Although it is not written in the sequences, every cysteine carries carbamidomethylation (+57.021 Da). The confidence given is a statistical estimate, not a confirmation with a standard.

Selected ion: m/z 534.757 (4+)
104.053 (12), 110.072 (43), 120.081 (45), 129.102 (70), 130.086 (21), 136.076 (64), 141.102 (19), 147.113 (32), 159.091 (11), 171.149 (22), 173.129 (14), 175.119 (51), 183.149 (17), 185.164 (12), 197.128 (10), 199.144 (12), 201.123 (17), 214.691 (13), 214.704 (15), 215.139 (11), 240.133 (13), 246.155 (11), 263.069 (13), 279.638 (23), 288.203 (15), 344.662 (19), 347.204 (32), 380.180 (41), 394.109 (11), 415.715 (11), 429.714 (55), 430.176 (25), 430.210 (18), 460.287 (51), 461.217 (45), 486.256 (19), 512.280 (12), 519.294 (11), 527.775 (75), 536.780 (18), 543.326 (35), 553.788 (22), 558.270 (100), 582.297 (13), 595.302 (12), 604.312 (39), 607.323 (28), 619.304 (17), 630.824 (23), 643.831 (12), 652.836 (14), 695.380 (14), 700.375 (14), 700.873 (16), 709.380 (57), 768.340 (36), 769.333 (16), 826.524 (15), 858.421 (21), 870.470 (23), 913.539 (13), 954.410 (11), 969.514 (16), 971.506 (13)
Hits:
#1 HGLNHEAVITMM[Oxidation]DLPPGCK (confidence 55%)
#2 HGLNHEAVITM[Oxidation]MDLPPGCK (confidence 30%)
The fragments leave the site open.
Observed mass: 2134.999 Da
Marked peaks (first sequence): immonium M (104.053) | immonium H (110.072) | y1-H2O (129.102) | y1-NH3 (130.086) | y1 (147.113) | y5 2+ (279.638) | b6 2+ (344.662) | b7 2+ (380.180) | internal-MM[Oxidation]D (394.109) | b8 2+ (429.714) | y4 (461.217) | b9 2+ (486.256) | b10-H2O 2+ (527.775) | b10 2+ (536.780) | y5 (558.270) | b8 (858.421) | b9 (971.506)

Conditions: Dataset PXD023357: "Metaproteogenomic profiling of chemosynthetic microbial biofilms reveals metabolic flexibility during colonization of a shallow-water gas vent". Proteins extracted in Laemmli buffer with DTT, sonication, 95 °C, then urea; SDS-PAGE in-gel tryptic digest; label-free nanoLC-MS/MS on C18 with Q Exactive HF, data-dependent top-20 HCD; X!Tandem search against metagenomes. Experimental condition: organism: microbial mat metagenome (Epsilon- and Gammaproteobacteria); material: filamentous microbial biofilm; setting: shallow-water marine gas vent, about 3 m depth; extract: total protein, Laemmli buffer and urea, in-gel trypsin digest; method: label-free nanoLC-MS/MS, C18, Q Exactive HF, data-dependent acquisition. The sample was digested using trypsin.